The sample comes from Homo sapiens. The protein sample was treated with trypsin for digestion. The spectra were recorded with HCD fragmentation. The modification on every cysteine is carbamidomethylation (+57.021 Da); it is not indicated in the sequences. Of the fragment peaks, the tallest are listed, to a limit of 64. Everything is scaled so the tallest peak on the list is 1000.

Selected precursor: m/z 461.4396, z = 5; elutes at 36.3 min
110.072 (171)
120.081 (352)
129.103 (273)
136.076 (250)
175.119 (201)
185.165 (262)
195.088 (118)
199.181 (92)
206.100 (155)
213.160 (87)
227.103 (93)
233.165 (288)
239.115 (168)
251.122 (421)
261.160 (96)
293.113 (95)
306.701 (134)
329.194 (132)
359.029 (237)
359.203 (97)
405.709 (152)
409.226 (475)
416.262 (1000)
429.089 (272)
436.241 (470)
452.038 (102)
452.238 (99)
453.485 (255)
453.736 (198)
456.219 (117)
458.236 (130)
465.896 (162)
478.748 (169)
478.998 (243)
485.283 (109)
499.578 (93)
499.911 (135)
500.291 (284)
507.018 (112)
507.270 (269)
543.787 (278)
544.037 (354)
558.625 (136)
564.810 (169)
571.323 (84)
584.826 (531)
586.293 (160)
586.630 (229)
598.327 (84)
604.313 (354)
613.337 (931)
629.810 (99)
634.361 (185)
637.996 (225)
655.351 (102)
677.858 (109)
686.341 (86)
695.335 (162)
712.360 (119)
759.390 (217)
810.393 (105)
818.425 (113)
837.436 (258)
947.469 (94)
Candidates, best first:
1. MFITHGVYEPEKPSRN(+0.98)LQR | likely
2. MFITHGVYEPEKPSRNLQ(+0.98)R | long shot
Observed mass: 2302.162 Da
Peaks accounted for (top candidate):
y_1 175.119
y_3 416.262
y_7++ 436.241
y_8++ 500.291
y_9++ 564.810
y_10++ 613.337
y_10+++ 409.226
y_11++ 677.858
y_11+++ 452.238
y_12++ 759.390
y_14++ 837.436
y_14+++ 558.625
y_15+++ 604.313
y_16+++ 637.996
a_2 251.122
int HG 195.088
int EP 227.103
int FI-CO 233.165
int TH 239.115
int FI 261.160
int YE 293.113
int PSRN(+0.98) 456.219
H immonium 110.072
F immonium 120.081
Y immonium 136.076